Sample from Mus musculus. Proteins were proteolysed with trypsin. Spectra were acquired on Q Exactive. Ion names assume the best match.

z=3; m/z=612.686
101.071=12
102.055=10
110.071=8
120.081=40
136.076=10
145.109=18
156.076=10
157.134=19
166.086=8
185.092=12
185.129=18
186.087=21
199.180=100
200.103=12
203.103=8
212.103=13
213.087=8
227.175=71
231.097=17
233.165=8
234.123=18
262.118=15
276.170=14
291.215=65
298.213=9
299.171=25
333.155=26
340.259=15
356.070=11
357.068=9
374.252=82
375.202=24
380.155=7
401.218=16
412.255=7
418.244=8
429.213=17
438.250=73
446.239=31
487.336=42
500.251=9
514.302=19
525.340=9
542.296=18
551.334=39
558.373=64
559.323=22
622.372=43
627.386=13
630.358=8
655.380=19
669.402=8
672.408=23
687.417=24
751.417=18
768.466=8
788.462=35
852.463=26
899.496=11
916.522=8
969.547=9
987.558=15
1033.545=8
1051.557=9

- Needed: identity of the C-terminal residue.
  Lysine (K)

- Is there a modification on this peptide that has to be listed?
  Yes, the peptide has oxidation on M14 and an iTRAQ 4-plex tag on K15.

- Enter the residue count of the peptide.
  15 amino acid residues.

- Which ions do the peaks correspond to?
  {"291.215": "y1", "438.250": "y2", "551.334": "y3", "276.170": "y3 2+", "622.372": "y4", "751.417": "y5", "852.463": "y6", "1051.557": "y8", "227.175": "b2", "340.259": "b3", "525.340": "b5", "672.408": "b6", "374.252": "y2-CH4SO", "487.336": "y3-CH4SO", "558.373": "y4-CH4SO", "687.417": "y5-CH4SO", "788.462": "y6-CH4SO", "916.522": "y7-CH4SO", "987.558": "y8-CH4SO", "1033.545": "y8-H2O", "655.380": "b6-NH3", "768.466": "b7-NH3", "199.180": "a2", "157.134": "LA-CO internal", "185.129": "LA internal", "186.087": "AN internal", "200.103": "AQ internal", "203.103": "TE-CO internal", "213.087": "TE-H2O internal", "231.097": "TE internal", "234.123": "NF-CO internal", "262.118": "NF internal", "298.213": "LLA internal", "299.171": "LAN internal", "333.155": "ANF internal", "375.202": "NFL internal", "412.255": "LLAN internal", "446.239": "LANF internal", "101.071": "imm. Q", "102.055": "imm. E", "120.081": "imm. F", "145.109": "intact tag"}

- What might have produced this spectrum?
  #1 ILLANFLAQTEALM[Oxidation]K[iTRAQ4plex] (prob. 0.99)